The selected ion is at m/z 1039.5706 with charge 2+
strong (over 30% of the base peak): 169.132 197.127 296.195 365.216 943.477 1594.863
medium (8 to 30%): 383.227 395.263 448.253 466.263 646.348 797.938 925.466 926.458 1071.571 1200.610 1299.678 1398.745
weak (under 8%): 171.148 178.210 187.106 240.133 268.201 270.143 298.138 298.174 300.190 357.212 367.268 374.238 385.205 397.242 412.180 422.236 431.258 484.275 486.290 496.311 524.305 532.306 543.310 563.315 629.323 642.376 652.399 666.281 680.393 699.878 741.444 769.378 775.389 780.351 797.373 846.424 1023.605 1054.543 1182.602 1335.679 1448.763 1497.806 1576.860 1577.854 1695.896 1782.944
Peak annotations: y4+ 374.238 | y5+ 431.258 | y6+ 532.306 | y7+ 646.348 | y8+ 775.389 | y9+ 846.424 | y10+ 943.477 | y11+ 1071.571 | y12+ 1200.610 | y13+ 1299.678 | y14+ 1398.745 | y14++ 699.878 | y15+ 1497.806 | y16+ 1594.863 | y16++ 797.938 | y17+ 1695.896 | y18+ 1782.944 | b2+ 197.127 | b3+ 296.195 | b4+ 383.227 | b5+ 484.275 | b7+ 680.393 | y3-NH3+ 300.190 | y4-NH3+ 357.212 | y7-NH3+ 629.323 | y10-H2O+ 925.466 | y10-NH3+ 926.458 | y11-NH3+ 1054.543 | y12-H2O+ 1182.602 | y16-H2O+ 1576.860 | y16-NH3+ 1577.854 | b4-H2O+ 365.216 | b5-H2O+ 466.263 | b6-H2O+ 563.315 | a2+ 169.132 | a3+ 268.201 | a7+ 652.399 | int(VS) 187.106 | int(PAE) 298.138 | int(TPV) 298.174 | int(VSTP) 385.205 | int(PVVV) 395.263 | int(TPVV) 397.242 | int(PAEN) 412.180 | int(PVVVE) 524.305
Suggested sequence: (+26)-VAVSTPVVVEKPAENTGGGIK (0.90)
Precursor mass error: -7.3 ppm
Matched intensity: 89%
Bond coverage: 16 of 20
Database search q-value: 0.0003
Taxon: Flavobacterium johnsoniae
Order not fixed by the main ion series: V1-A2, G18-K21

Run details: The sample was prepared from Flavobacterium johnsoniae UW101. Experimental condition: strain: UW101; material: soluble fraction; extract: SDS-PAGE gel bands, trypsin digest. Proteins were proteolysed with trypsin. Source instrument: Orbitrap Fusion Lumos.